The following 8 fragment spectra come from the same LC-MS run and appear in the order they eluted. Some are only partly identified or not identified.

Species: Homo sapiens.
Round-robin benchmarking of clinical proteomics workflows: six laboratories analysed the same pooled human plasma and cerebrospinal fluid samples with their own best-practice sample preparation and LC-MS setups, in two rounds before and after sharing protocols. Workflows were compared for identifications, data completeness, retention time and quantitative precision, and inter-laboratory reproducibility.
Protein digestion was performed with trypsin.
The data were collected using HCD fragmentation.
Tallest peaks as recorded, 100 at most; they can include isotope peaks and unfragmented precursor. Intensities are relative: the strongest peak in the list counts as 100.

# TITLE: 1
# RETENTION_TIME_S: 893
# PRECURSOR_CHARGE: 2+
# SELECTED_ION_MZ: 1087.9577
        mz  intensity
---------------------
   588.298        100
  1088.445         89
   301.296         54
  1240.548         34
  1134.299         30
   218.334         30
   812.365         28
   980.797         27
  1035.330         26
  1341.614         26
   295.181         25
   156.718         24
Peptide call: SSQESGEETGSQENHPQESK - weak, 60%
Ions assigned: y5 588.30; y11 1240.55; y12 1341.61

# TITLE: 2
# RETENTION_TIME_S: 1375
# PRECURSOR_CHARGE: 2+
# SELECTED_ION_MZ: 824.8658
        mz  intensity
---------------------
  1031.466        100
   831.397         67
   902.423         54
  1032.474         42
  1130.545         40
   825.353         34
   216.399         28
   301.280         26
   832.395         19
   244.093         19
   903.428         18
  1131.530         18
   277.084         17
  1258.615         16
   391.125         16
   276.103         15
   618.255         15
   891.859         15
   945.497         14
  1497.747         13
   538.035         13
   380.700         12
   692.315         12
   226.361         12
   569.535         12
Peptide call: GGEM(ox)QVEAGGTSPAGER - strong, 90%
Calculated monoisotopic mass: 1647.7159 Da; Bond coverage: 6 of 16; Source protein: VPS10 domain-containing receptor SorCS3 (SORCS3, Q9UPU3); Position in protein: 98-114; Organism: Homo sapiens
Ions assigned: y9 831.40; y10 902.42; y11 1031.47; y12 1130.55; y13 1258.62; b3 244.09; b4 391.13; b6 618.26; int(M(ox)Q) 276.10; int(EM(ox)) 277.08; y9 13C 832.40; y10 13C 903.43; y11 13C 1032.47

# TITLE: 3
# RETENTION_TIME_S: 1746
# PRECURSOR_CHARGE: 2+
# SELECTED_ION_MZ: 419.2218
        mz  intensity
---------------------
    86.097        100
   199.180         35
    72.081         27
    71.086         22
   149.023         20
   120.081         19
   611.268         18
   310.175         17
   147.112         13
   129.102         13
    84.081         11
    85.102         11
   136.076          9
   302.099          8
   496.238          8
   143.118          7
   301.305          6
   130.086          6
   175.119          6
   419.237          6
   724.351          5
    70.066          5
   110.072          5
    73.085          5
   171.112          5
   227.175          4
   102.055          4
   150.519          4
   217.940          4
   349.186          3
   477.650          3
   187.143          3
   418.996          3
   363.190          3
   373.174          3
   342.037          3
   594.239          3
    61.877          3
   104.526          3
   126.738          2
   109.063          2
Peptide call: LIDGEYK - very strong, 98%
Calculated monoisotopic mass: 836.4280 Da; Bond coverage: 5 of 6; Source protein: Inter-alpha-trypsin inhibitor heavy chain H5 (ITIH5, Q86UX2); Position in protein: 914-920; Organism: Homo sapiens
Ions assigned: y1 147.11; y2 310.18; y4 496.24; y5 611.27; y6 724.35; b2 227.18; y1-H2O 129.10; y1-NH3 130.09; y5-NH3 594.24; a2 199.18; int(DGE) 302.10; immonium K-NH3 84.08; immonium L/I 86.10; immonium E 102.06; immonium Y 136.08

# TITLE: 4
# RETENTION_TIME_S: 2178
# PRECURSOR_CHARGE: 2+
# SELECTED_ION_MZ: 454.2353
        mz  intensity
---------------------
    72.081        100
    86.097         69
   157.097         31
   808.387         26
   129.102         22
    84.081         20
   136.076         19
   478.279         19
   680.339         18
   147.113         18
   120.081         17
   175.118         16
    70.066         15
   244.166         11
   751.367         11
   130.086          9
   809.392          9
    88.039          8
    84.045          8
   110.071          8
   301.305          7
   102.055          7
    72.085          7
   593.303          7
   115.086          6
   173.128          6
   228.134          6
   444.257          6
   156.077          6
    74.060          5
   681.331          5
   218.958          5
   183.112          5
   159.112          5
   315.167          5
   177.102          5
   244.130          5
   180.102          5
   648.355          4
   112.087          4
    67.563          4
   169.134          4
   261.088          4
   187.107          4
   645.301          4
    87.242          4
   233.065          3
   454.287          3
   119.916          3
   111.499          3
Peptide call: VGASDGVFR - very strong, 99%
Calculated monoisotopic mass: 906.4559 Da; Bond coverage: 6 of 8; Source protein: Protocadherin Fat 2 (FAT2, Q9NYQ8); Position in protein: 2454-2462; Organism: Homo sapiens
Ions assigned: y1 175.12; y4 478.28; y5 593.30; y6 680.34; y7 751.37; y8 808.39; b2 157.10; b3 228.13; b4 315.17; a2 129.10; immonium V 72.08; immonium D 88.04; immonium R-NH3 112.09; immonium F 120.08; y8 13C 809.39

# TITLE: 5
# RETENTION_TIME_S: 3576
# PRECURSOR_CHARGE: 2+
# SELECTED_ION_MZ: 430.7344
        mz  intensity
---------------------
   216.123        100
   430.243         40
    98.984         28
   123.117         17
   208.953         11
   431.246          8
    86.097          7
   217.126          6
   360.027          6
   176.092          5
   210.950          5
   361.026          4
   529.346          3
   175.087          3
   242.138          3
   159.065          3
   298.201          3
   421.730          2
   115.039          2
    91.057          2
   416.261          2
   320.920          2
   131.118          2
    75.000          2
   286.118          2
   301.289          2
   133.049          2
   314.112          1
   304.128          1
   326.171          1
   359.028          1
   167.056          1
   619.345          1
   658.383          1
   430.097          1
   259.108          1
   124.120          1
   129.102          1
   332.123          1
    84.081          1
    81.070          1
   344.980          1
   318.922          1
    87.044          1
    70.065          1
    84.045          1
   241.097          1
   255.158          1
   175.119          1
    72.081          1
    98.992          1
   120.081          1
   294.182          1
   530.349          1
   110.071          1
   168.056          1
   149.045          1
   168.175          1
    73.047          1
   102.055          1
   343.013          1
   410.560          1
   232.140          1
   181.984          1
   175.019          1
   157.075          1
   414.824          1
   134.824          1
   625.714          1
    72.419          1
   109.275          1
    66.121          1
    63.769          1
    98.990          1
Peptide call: AMELAVAR - strong, 90%
Calculated monoisotopic mass: 859.4586 Da; Bond coverage: 4 of 7; Source protein: Coiled-coil domain-containing protein 40 (CCDC40, Q4G0X9); Position in protein: 960-967; Organism: Homo sapiens
Ions assigned: y1 175.12; y4 416.26; y5 529.35; y6 658.38; b3 332.12; b3-H2O 314.11; a2 175.09; a3 304.13; parent-H2O++ 421.73; immonium V 72.08; immonium E-H2O 84.05; immonium L/I 86.10; immonium E 102.06; y5 13C 530.35

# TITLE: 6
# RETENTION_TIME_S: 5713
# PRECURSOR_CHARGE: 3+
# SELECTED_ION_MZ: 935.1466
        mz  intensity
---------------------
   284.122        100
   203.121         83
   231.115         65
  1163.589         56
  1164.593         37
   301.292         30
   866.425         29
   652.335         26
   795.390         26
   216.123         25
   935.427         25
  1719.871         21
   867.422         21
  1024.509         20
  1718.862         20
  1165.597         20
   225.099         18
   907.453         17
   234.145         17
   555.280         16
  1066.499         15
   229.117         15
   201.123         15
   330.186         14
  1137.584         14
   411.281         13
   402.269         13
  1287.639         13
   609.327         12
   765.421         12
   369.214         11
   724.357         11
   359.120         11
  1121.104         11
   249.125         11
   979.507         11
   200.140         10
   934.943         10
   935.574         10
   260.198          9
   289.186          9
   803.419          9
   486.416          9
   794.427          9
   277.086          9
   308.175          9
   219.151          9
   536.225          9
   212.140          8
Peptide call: MVVSM(ox)TLGLHPWIANIDDTQYLAAK - strong, 90%
Calculated monoisotopic mass: 2802.4085 Da; Bond coverage: 8 of 24; Source protein: Beta-Ala-His dipeptidase (CNDP1, Q96KN2); Position in protein: 407-431; Organism: Homo sapiens
Ions assigned: y3 289.19; y4 402.27; y7 794.43; y9 1024.51; y10 1137.58; y15 1718.86; b2 231.12; b3 330.19; y2-H2O 200.14; y2-NH3 201.12; a2 203.12; y15 13C 1719.87

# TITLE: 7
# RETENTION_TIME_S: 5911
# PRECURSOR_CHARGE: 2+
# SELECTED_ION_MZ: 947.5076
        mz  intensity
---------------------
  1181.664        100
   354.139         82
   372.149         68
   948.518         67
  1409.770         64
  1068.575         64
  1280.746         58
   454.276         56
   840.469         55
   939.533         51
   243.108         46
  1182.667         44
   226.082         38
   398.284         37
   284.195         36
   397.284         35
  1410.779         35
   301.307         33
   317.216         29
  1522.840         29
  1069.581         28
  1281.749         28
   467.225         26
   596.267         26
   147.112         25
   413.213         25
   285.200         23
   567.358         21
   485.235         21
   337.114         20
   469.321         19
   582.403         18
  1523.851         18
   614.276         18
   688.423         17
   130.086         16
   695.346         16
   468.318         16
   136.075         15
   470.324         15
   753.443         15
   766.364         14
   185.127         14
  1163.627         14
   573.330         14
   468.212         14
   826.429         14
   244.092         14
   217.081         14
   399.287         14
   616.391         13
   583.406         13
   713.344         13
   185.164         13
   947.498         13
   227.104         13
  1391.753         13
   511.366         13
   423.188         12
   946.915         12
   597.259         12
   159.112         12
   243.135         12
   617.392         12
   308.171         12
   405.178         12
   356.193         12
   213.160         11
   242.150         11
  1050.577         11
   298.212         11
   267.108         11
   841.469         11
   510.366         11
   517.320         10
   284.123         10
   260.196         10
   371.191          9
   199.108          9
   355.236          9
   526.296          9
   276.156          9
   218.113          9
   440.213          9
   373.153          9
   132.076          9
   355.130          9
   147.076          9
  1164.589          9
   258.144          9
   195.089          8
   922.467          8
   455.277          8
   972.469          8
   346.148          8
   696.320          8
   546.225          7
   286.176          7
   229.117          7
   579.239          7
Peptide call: ENQLEVLEVSWLHGLK - very strong, 99%
Calculated monoisotopic mass: 1892.9996 Da; Bond coverage: 14 of 15; Source protein: Leucine-rich alpha-2-glycoprotein (LRG1, P02750); Position in protein: 149-164; Organism: Homo sapiens
Ions assigned: y1 147.11; y2 260.20; y3 317.22; y4 454.28; y5 567.36; y6 753.44; y7 840.47; y8 939.53; y9 1068.58; y10 1181.66; y11 1280.75; y12 1409.77; y13 1522.84; b2 244.09; b3 372.15; b4 485.24; b5 614.28; b6 713.34; b7 826.43; y1-NH3 130.09; y9-H2O 1050.58; y12-H2O 1391.75; b2-H2O 226.08; b3-H2O 354.14; b4-H2O 467.23; b4-NH3 468.21; b5-H2O 596.27; b6-NH3 696.32; parent++ 947.50; int(VL-CO) 185.16; int(HG) 195.09; int(VL) 213.16; int(EV) 229.12; int(QL) 242.15; int(NQ) 243.11; int(LE) 243.14; int(LHG) 308.17; int(NQL) 356.19; int(QLE) 371.19; b3 13C 373.15; y4 13C 455.28; y7 13C 841.47; y9 13C 1069.58; y10 13C 1182.67; y11 13C 1281.75; y12 13C 1410.78; y13 13C 1523.85

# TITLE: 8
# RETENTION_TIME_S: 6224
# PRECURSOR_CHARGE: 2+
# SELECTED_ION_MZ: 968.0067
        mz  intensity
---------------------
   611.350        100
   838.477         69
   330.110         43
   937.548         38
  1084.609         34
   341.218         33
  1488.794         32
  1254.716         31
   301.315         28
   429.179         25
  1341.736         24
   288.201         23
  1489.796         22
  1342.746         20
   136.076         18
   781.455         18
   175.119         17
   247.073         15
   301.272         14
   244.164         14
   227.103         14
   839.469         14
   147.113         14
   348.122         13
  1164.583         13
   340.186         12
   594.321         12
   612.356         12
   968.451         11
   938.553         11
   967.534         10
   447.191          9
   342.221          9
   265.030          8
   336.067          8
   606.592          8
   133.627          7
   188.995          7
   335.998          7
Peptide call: DMTVFSGLFVGGLPPELR - very strong, 99%
Calculated monoisotopic mass: 1933.9972 Da; Bond coverage: 12 of 17; Source protein: Neurexin-1 (NRXN1, Q9ULB1); Position in protein: 146-163; Organism: Homo sapiens
Ions assigned: y1 175.12; y2 288.20; y5 611.35; y7 781.46; y8 838.48; y9 937.55; y10 1084.61; y12 1254.72; y13 1341.74; b2 247.07; b3 348.12; b4 447.19; y5-NH3 594.32; b3-H2O 330.11; b4-H2O 429.18; int(PE) 227.10; int(PEL) 340.19; y5 13C 612.36; y9 13C 938.55; y13 13C 1342.75